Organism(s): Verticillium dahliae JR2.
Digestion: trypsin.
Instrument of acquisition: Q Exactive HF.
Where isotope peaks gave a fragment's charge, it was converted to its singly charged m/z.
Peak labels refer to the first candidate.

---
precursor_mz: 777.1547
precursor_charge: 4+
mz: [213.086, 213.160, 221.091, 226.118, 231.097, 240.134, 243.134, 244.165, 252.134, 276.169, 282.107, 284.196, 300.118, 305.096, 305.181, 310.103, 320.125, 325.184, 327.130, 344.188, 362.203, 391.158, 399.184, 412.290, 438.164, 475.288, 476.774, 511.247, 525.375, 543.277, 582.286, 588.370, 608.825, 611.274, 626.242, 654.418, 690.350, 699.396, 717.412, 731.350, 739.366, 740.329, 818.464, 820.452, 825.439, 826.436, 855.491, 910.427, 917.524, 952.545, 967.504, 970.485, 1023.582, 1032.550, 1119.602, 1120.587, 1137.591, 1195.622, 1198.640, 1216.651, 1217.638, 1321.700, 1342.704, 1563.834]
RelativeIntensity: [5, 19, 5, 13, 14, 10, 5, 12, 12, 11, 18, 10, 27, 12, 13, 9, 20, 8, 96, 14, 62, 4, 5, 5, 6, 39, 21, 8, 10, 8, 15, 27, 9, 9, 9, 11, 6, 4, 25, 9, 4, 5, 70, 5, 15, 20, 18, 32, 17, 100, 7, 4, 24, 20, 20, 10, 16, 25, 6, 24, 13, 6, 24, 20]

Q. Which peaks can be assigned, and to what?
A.
305.181,y3 +TGK
362.203,y4 +G
475.288,y5 +I
588.370,y6 +I
717.412,y7 +E
818.464,y8 +T
917.524,y9 +V
1032.550,y10 +D
1119.602,y11 +S
1216.651,y12 +P
608.825,y12(2+)
221.091,b2 +GY
611.274,b5 +FKD
740.329,b6 +E
399.184,b7(2+) +G
910.427,b8 +I
1137.591,b10 +KV
1321.700,b12 +AL
1563.834,b14 +LE
344.188,y4-H2O
699.396,y7-H2O
1198.640,y12-H2O
511.247,b9-NH3(2+)
1120.587,b10-NH3
213.086,int. DP
231.097,int. TE
243.134,int. LE
276.169,int. FK
282.107,int. DPS-H2O
284.196,int. VAL
300.118,int. DPS
327.130,int. PND
412.290,int. IKVA
626.242,int. PNDPSD

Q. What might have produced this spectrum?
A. GYFKDEGIKVALLEPNDPSDVTEIIGTGK (99%)

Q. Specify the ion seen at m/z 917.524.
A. For m/z 917.524, the assignment is y9: the last 9 residues (VTEIIGTGK), charge 1+.